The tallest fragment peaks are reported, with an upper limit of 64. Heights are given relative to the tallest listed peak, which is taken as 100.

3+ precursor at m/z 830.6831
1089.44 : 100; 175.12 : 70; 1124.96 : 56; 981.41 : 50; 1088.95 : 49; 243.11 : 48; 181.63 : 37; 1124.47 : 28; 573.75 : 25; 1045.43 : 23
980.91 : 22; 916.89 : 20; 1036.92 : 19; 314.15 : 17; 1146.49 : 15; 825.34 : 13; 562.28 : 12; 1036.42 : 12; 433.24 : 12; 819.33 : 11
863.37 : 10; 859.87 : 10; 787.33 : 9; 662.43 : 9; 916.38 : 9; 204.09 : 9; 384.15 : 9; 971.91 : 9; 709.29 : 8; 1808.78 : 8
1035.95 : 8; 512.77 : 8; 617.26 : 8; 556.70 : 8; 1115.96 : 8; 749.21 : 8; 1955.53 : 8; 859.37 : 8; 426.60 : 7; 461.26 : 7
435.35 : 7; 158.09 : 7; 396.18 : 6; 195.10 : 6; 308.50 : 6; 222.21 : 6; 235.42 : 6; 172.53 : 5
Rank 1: GGQASEEDADRNGGPGEDADEGQTK (90%)
Modifications: none | Monoisotopic mass: 2489.0175 Da | Explained intensity: 62% | Bonds covered: 9 of 24 | From protein: Cell growth-regulating nucleolar protein (Lyar, G3GWE6) | Position in protein: 243-267 | Organism: Cricetulus griseus | Measured neutral mass: 2489.027 Da
Assigned peaks: y4 433.24 | y5 562.28 | y8 863.37 | y11 1146.49 | y11^2+ 573.75 | y18^2+ 916.38 | y19^2+ 980.91 | y20^2+ 1045.43 | y21^2+ 1088.95 | y22^2+ 1124.47 | b3 243.11 | b4 314.15 | y19-H2O^2+ 971.91 | y20-H2O^2+ 1036.42 | y20-NH3^2+ 1036.92 | y22-NH3^2+ 1115.96 | b5-NH3 384.15 | y19^2+ isotope 981.41 | y21^2+ isotope 1089.44 | y22^2+ isotope 1124.96

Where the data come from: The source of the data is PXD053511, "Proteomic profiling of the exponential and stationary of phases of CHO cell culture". Derived from Cricetulus griseus. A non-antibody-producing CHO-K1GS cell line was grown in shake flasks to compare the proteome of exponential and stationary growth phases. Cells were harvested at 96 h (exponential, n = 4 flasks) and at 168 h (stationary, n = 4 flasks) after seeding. Recorded for this sample: strain: CHO-K1GS (non-antibody producing); material: cell pellet; medium: CD FortiCHO with 4 mM L-glutamine; treatment: cycloheximide before harvest; dose: 100 µg/ml for 5 min; time: 96 h (exponential phase). The digest was prepared with trypsin. The instrument in this experiment was Orbitrap Eclipse; ions were fragmented by HCD.